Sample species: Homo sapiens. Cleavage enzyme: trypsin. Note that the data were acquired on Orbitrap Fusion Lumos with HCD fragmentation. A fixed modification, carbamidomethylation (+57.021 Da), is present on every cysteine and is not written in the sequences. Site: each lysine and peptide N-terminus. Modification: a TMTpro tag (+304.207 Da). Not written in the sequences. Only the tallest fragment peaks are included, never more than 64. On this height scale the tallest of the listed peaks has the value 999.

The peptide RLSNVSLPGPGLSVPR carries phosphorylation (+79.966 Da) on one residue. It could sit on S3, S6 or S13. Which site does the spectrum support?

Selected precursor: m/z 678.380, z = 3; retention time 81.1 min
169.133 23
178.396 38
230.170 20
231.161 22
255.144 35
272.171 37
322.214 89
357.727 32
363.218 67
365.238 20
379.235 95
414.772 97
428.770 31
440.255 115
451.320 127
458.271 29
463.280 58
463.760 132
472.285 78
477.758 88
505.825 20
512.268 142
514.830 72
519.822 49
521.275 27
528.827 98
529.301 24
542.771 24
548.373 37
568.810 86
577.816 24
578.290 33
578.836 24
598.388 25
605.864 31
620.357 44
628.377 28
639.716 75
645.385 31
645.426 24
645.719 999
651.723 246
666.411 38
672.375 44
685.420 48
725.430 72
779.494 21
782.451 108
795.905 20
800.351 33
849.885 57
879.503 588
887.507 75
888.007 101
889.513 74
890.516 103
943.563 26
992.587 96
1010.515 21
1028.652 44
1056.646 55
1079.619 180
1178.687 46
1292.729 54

Result: site S3, RLS[+79.9663]NVSLPGPGLSVPR. A modification at S3 accounts for b5++ at 477.758, y11 at 1079.619 and y13 at 1292.729, whereas one at S6 does not. Putting the modification on S3 matches y8 at 782.451, y9 at 879.503 and y11 at 1079.619; putting it on S13 does not.

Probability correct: 99%
Fragment matches:
231.161 b1++
255.144 y2-NH3
272.171 y2
322.214 b3-H3PO4++
363.218 y7++
379.235 b4-H3PO4++
428.770 b5-H3PO4++
440.255 y9++
458.271 y4
472.285 b6-H3PO4++
477.758 b5++
512.268 b6-H2O++
521.275 b6++
528.827 b7-H3PO4++
568.810 b7-H2O++
577.816 b7++
605.864 b9-H3PO4++
628.377 y6
645.719 p-H3PO4+++
672.375 p-H2O+++
725.430 y7
782.451 y8
879.503 y9
943.563 b6-H3PO4
992.587 y10
1056.646 b7-H3PO4
1079.619 y11
1178.687 y12
1292.729 y13